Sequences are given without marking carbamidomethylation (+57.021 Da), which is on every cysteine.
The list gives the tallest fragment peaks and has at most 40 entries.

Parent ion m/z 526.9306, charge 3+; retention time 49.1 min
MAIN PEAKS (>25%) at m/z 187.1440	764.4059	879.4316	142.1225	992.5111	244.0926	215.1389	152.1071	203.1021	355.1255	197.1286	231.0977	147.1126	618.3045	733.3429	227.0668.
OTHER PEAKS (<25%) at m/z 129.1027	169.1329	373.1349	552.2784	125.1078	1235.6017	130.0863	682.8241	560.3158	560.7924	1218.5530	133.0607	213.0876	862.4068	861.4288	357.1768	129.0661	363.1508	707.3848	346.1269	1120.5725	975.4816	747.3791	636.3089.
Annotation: [(147.1126, "y1 +K"), (560.3158, "y4 +RQE"), (707.3848, "y5 +F"), (764.4059, "y6 +G"), (879.4316, "y7 +D"), (992.5111, "y8 +L"), (1120.5725, "y9 +Q"), (560.7924, "y9++"), (1235.6017, "y10 +D"), (618.3045, "y10++"), (682.8241, "y11++ +E"), (733.3429, "y12++ +T"), (215.1389, "b2 +LT"), (129.1027, "y1-H2O"), (130.0863, "y1-NH3"), (747.3791, "y6-NH3"), (861.4288, "y7-H2O"), (862.4068, "y7-NH3"), (975.4816, "y8-NH3"), (552.2784, "y9-NH3++"), (197.1286, "b2-H2O"), (187.1440, "a2"), (203.1021, "int. TE-CO"), (213.0876, "int. TE-H2O"), (231.0977, "int. TE"), (244.0926, "int. DQ"), (346.1269, "int. TED"), (355.1255, "int. EDQ-H2O"), (357.1768, "int. DQL"), (373.1349, "int. EDQ")]
Sequences that fit:
* LTEDQLDGFRQEK (prob. 0.99)
Formula: C67H107N19O25; Precursor error: +0.9 ppm; Cleavages seen: 10 of 12; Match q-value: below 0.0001; Neutral mass: 1577.770 Da; Residues whose order the peaks leave open: R10-E12

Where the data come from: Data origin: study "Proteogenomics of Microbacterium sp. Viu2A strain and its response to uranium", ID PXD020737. The sample was sourced from Microbacterium sp. Sample details: strain: Viu2A. The protein sample was treated with trypsin for digestion. Measurements were performed with Q Exactive HF as the instrument.